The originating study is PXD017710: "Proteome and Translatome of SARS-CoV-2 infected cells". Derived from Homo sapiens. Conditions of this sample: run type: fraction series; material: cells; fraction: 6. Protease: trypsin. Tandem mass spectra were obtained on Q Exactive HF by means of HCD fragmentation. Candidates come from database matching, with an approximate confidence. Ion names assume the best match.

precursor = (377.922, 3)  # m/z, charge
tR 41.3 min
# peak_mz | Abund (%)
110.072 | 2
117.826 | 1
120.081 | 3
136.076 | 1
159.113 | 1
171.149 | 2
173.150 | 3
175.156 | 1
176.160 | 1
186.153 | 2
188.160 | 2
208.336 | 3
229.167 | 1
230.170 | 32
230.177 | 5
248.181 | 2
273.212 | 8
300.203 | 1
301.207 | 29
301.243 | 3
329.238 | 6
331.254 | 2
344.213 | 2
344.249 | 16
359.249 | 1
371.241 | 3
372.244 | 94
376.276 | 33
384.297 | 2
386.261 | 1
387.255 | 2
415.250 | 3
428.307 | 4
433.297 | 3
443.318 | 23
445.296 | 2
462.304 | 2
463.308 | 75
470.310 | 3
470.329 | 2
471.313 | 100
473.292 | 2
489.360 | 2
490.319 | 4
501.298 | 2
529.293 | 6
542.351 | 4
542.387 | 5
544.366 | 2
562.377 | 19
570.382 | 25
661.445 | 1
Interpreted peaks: y1 +K[+229.1629] (376.28) | y2 +S (463.31) | y3 +V (562.38) | y4 +V (661.45) | b1 +[+229.1629]-A (301.21) | b2 +A (372.24) | b3 +V (471.31) | b4 +V (570.38) | y1-NH3 (359.25) | y2-H2O (445.30) | y3-H2O (544.37) | a1 (273.21) | a2 (344.25) | a3 (443.32) | a4 (542.39) | cleaved tag (230.17)
Best hit: [+229.1629]-AAVVVSK[+229.1629]
ID confidence: firm, 99%
Other contenders: none
PTMs: a TMT 6/10/11-plex tag on the N-terminus and a TMT 6/10/11-plex tag on K7; Calculated monoisotopic mass: 1130.7429 Da; Intensity explained: 84%; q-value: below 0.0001; Measured neutral mass: 1130.744 Da